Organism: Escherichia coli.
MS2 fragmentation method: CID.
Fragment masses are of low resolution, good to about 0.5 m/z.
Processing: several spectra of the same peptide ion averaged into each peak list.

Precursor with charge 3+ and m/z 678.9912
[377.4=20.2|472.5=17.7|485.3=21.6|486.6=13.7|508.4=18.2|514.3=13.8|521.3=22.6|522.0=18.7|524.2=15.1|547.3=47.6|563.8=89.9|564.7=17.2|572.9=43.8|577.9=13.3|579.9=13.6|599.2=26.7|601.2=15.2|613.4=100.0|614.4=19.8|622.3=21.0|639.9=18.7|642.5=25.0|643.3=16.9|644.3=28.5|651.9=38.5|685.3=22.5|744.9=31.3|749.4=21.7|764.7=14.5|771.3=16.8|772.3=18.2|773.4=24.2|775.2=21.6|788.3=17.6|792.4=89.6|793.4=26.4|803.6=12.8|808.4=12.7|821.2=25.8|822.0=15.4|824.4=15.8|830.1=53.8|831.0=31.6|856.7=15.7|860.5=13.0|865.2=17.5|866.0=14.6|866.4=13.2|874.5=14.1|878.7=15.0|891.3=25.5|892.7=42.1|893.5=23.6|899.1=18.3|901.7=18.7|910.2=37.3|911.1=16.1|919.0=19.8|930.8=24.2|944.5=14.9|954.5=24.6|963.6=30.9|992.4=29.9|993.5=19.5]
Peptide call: VVGDHM[Oxidation]GM[Oxidation]LATVMNGLAMR, secure, 98%
Mods: oxidation on M6 and oxidation on M8
Molecular formula: C83H143N25O26S4
Theoretical neutral mass: 2033.9519 Da
Intensity explained: 41%
Bond coverage: 9 of 18
Source protein: Uridylate kinase (pyrH, P0A7E9)
Stretches of unproven order: G3-L9, M13-N14, A17-M18
What each peak is:
[377.4=20.2 "none"|472.5=17.7 "none"|485.3=21.6 "none"|486.6=13.7 "b9²⁺"|508.4=18.2 "none"|514.3=13.8 "none"|521.3=22.6 "none"|522.0=18.7 "none"|524.2=15.1 "none"|547.3=47.6 "y5"|563.8=89.9 "b11-H2O²⁺"|564.7=17.2 "none"|572.9=43.8 "b11²⁺"|577.9=13.3 "none"|579.9=13.6 "none"|599.2=26.7 "none"|601.2=15.2 "none"|613.4=100.0 "b12-H2O²⁺ or y17³⁺"|614.4=19.8 "none"|622.3=21.0 "b12²⁺"|639.9=18.7 "none"|642.5=25.0 "none"|643.3=16.9 "none"|644.3=28.5 "none"|651.9=38.5 "none"|685.3=22.5 "none"|744.9=31.3 "b14²⁺"|749.4=21.7 "none"|764.7=14.5 "none"|771.3=16.8 "none"|772.3=18.2 "none"|773.4=24.2 "b15²⁺"|775.2=21.6 "none"|788.3=17.6 "none"|792.4=89.6 "y7"|793.4=26.4 "y7 13C"|803.6=12.8 "none"|808.4=12.7 "none"|821.2=25.8 "none"|822.0=15.4 "none"|824.4=15.8 "none"|830.1=53.8 "b16²⁺"|831.0=31.6 "none"|856.7=15.7 "none"|860.5=13.0 "none"|865.2=17.5 "none"|866.0=14.6 "none"|866.4=13.2 "none"|874.5=14.1 "none"|878.7=15.0 "none"|891.3=25.5 "y8"|892.7=42.1 "none"|893.5=23.6 "none"|899.1=18.3 "none"|901.7=18.7 "none"|910.2=37.3 "none"|911.1=16.1 "none"|919.0=19.8 "y17²⁺"|930.8=24.2 "b18²⁺"|944.5=14.9 "none"|954.5=24.6 "none"|963.6=30.9 "none"|992.4=29.9 "y9"|993.5=19.5 "y9 13C"]